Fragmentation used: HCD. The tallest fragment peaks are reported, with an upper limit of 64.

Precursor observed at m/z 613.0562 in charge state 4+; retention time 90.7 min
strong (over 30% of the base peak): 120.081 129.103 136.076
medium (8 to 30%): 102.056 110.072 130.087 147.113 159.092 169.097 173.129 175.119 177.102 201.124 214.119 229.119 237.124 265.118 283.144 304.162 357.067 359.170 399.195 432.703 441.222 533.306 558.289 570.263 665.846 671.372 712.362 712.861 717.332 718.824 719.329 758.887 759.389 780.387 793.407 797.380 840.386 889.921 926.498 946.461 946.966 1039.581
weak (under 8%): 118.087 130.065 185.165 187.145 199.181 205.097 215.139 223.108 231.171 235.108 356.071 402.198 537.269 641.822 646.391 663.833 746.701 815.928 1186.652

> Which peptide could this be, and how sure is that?
KSADGVIVSGVKDVDDFFEHER
Confidence in the match: 0.99
Not ruled out: none

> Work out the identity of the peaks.
120.081 → imm. F
110.072 → imm. H
570.263 → y4
558.289 → b6
175.119 → y1
441.222 → y3
717.332 → y5
671.372 → b7
840.386 → y14++
102.056 → imm. E
304.162 → y2
719.329 → y11++ isotope
359.170 → y5++
889.921 → y15++
946.966 → y16++ isotope
718.824 → y11++
793.407 → b16++
432.703 → y6++
946.461 → y16++
402.198 → b4